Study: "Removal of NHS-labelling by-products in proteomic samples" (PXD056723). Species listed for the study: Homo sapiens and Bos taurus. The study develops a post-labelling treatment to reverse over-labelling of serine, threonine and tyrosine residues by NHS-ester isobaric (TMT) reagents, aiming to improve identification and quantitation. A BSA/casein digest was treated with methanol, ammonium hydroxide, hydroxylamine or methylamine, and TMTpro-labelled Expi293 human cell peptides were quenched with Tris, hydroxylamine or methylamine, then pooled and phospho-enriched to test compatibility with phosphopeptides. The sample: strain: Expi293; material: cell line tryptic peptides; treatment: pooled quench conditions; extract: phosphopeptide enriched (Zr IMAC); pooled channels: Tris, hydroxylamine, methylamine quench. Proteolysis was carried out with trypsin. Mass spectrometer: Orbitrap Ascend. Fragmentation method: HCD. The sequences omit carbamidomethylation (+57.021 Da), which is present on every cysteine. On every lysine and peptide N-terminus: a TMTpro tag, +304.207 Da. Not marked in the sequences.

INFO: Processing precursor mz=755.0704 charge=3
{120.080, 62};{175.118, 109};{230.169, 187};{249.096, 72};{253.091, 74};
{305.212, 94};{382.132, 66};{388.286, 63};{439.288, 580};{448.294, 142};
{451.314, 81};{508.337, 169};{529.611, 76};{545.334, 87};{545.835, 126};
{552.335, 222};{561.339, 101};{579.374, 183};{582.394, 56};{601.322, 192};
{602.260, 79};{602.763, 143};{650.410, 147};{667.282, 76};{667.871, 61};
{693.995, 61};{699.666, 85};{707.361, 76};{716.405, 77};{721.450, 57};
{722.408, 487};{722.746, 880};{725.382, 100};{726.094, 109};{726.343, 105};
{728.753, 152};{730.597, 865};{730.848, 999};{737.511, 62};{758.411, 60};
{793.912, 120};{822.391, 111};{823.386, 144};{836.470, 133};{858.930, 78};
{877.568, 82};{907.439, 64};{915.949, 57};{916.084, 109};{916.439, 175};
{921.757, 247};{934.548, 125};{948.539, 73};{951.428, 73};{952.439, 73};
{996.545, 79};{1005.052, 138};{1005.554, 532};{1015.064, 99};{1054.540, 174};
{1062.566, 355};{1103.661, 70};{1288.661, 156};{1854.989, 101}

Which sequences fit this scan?
  KAS(+79.97)PEPEGEAAGK	very strong

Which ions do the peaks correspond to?
305.212 cleaved tag
439.288 b3-H3PO4++
451.314 y1
508.337 y2
552.335 b5-H3PO4++
579.374 y3
601.322 b5++
650.410 y4
722.408 parent-H3PO4+++
722.746 parent-H3PO4+++ isotope
737.511 b1
758.411 b9-H3PO4++
836.470 y6
877.568 b3-H3PO4
1062.566 y8
1103.661 b5-H3PO4
1288.661 y10

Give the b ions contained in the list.
b1 and b5.

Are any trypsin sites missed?
The chain stayed uncut after K1, which makes 1.

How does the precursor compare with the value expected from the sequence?
-8.2 ppm, based on a calculated m/z of 755.0766.

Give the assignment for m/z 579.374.
The peak at m/z 579.374 is y3: the last 3 residues (AGK), charge 1+.